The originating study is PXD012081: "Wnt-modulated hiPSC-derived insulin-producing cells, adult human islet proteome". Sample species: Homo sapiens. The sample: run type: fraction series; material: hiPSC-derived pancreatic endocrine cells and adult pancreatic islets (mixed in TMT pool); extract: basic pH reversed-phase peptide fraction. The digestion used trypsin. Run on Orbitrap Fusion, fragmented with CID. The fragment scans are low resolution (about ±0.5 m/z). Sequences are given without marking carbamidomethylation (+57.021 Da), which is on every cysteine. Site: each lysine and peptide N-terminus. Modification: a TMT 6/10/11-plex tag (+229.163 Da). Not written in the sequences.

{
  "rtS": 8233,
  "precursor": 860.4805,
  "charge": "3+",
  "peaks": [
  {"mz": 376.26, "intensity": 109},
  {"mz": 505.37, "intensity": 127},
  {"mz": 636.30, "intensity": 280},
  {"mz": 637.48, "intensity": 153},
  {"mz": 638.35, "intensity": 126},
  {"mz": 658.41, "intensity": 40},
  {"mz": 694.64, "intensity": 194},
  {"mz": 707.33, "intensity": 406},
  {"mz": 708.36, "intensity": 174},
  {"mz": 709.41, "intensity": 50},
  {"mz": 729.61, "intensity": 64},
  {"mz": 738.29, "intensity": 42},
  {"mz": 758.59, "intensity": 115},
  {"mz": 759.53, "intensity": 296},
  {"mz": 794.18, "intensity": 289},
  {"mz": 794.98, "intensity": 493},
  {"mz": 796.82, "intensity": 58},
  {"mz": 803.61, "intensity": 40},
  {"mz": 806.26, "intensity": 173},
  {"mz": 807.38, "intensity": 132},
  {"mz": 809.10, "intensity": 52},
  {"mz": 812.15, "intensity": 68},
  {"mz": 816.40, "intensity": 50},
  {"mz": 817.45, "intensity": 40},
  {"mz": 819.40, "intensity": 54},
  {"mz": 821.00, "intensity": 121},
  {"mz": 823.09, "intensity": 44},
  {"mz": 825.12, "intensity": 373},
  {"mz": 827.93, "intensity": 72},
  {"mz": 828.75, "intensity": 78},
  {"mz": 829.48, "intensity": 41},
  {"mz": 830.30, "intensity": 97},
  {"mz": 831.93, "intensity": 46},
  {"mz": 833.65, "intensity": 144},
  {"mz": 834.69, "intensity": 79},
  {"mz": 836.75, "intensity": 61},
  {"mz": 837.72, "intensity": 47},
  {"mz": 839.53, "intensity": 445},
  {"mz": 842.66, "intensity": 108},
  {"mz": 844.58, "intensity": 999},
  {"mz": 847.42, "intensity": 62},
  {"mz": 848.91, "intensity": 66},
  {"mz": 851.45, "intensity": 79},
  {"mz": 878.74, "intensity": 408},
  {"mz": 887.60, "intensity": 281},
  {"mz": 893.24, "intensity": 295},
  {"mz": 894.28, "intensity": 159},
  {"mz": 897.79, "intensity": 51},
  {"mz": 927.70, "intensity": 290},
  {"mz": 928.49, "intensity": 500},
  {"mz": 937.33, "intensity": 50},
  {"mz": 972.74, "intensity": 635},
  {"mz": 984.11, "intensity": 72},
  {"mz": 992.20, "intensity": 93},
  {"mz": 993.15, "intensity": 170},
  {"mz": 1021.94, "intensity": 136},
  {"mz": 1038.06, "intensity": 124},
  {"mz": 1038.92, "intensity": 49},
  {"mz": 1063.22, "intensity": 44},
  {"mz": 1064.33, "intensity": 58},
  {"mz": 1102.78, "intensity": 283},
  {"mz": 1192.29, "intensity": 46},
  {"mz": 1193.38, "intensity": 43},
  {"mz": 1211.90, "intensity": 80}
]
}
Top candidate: EKEAAASEIEAVSVAMEK
Reliability: 0.99
Modifications: only the fixed ones
Mass error: +2.5 ppm
Explained intensity: 35%
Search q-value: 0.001
Taxon: Homo sapiens
Observed mass: 2578.420 Da
Residues the ladder does not order: E1-A5, A6-I9, E10-V12
Annotated peaks: y1 376.26; y2 505.37; y3 636.30; y3 isotope 637.48; b9 2+ 694.64; y4 707.33; y4 isotope 708.36; y13 2+ 796.82; y5 806.26; b13 2+ 887.60; y6 893.24; y6 isotope 894.28; b14-H2O 2+ or b14-NH3 2+ 928.49; b15 2+ 972.74; b16 2+ 1038.06